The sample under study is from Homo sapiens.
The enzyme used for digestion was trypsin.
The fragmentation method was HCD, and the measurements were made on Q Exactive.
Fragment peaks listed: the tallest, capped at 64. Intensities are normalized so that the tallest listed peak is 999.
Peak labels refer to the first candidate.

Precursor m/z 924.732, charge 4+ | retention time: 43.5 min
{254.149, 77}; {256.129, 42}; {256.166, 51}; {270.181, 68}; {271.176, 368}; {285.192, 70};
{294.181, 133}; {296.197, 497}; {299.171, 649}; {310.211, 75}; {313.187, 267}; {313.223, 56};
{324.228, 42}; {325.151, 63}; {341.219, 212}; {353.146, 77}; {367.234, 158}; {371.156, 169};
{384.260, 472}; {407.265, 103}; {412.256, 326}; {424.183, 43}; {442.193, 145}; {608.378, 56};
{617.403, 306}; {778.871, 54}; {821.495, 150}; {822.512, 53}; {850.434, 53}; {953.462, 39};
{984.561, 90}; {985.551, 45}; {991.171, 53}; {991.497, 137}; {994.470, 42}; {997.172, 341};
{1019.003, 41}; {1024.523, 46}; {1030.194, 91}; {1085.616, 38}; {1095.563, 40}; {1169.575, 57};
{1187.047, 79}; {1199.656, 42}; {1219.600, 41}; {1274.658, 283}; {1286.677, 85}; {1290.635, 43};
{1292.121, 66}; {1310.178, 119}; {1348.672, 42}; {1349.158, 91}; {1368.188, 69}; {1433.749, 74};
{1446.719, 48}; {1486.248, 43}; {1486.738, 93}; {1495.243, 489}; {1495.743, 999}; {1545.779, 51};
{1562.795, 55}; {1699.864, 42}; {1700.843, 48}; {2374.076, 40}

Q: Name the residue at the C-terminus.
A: Lysine, symbol K.

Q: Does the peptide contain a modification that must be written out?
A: No modification to report.

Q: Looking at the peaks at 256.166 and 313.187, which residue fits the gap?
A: The distance between the peaks is 57.021, which fits the residue mass of glycine (G), 57.021.

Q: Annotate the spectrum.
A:
mz,ion
254.149,int(GVP)
256.129,int(PGT)
256.166,b3
285.192,a4
294.181,y2
296.197,int(VPV)
299.171,int(AAGV)
313.187,b4
324.228,int(PII)
371.156,int(PGTD)
384.260,a5
407.265,y3
412.256,b5
442.193,int(PGTDA)
608.378,b7
617.403,y5
821.495,y7
850.434,y14 2+
984.561,y8
997.172,y27 3+
1019.003,y17 2+
1030.194,y28 3+
1085.616,y9
1095.563,y30 3+
1169.575,y20 2+
1199.656,y10
1274.658,y22 2+
1286.677,y11
1310.178,y23 2+
1433.749,y12
1446.719,y26 2+
1486.248,y27-H2O 2+
1486.738,y27-NH3 2+
1495.243,y27 2+
1495.743,y27 2+ isotope
1545.779,y13-NH3
1562.795,y13
1699.864,y14

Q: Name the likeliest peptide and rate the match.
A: IAAGVPVVPGTDAPITSLHEAHEFSNTYGFPIIFK, 0.99

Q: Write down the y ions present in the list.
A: y2, y3, y5, y7, y8, y9, y10, y11, y12, y13, y14, y17, y20, y22, y23, y26, y27, y28 and y30.